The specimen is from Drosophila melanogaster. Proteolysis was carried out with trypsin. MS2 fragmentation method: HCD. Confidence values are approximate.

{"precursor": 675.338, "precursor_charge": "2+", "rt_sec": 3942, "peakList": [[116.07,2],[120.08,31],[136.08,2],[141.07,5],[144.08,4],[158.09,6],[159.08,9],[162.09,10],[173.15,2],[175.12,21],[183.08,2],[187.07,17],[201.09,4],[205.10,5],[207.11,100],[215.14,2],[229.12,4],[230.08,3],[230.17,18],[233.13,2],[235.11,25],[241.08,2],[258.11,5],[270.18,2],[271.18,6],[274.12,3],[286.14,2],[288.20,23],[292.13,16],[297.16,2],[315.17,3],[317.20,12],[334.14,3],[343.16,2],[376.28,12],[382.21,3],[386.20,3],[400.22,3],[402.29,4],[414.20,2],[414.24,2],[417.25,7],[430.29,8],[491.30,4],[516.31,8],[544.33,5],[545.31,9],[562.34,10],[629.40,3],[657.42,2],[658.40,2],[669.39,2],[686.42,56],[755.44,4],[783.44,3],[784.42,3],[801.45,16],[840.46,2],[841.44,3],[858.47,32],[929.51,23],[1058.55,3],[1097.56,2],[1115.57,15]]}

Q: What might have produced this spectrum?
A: SFGEAGDGLVELR, probability 0.99

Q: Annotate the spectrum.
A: 120.08 Imm-F, 158.09 y1-NH3, 159.08 int GE-CO, 175.12 y1, 183.08 int EA-H2O, 187.07 int GE, 201.09 int EA, 205.10 int FG, 207.11 a2, 229.12 int VE, 230.08 int GDG, 235.11 b2, 258.11 int GEA, 270.18 int GLV, 271.18 y2-NH3, 274.12 b3-H2O, 286.14 int DGL, 288.20 y2, 292.13 b3, 334.14 int FGE, 343.16 int GDGL, 400.22 y3-NH3, 417.25 y3, 516.31 y4, 629.40 y5, 669.39 y6-NH3, 686.42 y6, 783.44 y7-H2O, 784.42 y7-NH3, 801.45 y7, 840.46 y8-H2O, 841.44 y8-NH3, 858.47 y8, 929.51 y9, 1058.55 y10, 1097.56 y11-H2O, 1115.57 y11

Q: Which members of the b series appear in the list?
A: b2 and b3.

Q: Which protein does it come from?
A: Prohibitin 1 (Phb1, P24156), residues 227 to 239.